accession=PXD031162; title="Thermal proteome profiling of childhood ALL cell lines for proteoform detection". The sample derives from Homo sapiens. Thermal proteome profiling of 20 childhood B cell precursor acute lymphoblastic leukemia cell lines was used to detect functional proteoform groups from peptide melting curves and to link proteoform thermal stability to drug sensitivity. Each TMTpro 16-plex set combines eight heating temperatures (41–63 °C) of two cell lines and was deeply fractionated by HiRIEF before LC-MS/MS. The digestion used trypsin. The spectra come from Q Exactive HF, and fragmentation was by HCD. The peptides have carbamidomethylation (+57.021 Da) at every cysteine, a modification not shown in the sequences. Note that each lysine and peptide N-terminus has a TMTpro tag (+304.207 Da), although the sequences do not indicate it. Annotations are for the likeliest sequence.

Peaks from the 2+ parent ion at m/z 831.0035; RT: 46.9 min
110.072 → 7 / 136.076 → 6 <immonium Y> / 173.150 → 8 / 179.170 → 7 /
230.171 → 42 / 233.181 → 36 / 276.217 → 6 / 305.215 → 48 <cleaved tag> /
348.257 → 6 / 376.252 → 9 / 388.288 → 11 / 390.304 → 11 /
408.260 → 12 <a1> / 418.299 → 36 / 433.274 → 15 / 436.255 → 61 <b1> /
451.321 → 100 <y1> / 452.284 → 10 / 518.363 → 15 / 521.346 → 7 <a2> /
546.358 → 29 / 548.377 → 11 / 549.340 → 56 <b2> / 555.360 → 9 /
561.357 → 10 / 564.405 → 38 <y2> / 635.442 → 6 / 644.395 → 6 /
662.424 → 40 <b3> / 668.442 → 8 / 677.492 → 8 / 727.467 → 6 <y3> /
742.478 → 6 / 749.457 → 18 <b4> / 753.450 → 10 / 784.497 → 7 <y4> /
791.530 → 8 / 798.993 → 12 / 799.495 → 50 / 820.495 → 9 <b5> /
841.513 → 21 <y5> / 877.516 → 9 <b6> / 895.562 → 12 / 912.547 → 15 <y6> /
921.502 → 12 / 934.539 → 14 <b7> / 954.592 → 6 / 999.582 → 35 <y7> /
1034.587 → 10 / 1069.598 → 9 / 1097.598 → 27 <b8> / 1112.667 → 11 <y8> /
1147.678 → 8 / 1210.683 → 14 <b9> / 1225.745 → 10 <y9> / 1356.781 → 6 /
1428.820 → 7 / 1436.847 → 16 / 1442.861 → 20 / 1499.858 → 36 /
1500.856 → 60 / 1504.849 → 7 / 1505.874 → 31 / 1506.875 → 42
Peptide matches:
1) MLISAGGYIK | 99%
Mods: only the fixed ones | Elemental formula: C64[13C]14H131N13[15N]4O19S | Mass error: +2.7 ppm | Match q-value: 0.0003 | Protein match: Apoptotic protease-activating factor 1 (APAF1, O14727) | Position in protein: 1191-1200 | Taxon: Homo sapiens | Residues the ladder does not order: none